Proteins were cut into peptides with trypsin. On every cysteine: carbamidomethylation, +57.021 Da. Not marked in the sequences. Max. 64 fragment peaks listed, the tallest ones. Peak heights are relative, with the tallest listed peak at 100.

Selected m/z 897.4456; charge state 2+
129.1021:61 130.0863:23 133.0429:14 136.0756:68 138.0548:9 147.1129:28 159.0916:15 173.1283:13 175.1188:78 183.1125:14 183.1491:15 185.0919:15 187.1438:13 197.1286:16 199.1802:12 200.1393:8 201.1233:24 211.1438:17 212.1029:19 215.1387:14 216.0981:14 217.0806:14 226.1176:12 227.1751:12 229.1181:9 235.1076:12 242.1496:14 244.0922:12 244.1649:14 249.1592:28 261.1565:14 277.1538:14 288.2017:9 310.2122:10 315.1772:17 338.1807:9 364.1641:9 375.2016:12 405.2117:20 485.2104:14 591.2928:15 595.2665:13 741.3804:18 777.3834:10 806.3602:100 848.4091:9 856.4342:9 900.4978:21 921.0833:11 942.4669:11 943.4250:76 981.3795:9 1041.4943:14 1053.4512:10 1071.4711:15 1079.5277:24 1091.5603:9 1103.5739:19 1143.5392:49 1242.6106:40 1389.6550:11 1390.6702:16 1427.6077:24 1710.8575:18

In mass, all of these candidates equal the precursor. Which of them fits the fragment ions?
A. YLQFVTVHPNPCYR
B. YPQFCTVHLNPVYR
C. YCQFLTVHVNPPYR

Answer: A
Match counts for b and y ions: 10 for A, 2 for B and 2 for C.

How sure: very high
Fragment matches: {"y1": 175.1188, "y2": 338.1807, "y4": 595.2665, "y6": 806.3602, "y7": 943.4250, "y9": 1143.5392, "y10": 1242.6106, "y11": 1389.6550, "b2": 277.1538, "b3": 405.2117, "a2": 249.1592, "int(QFV)": 375.2016, "imm(C(cam))": 133.0429, "imm(Y)": 136.0756, "y11 13C": 1390.6702}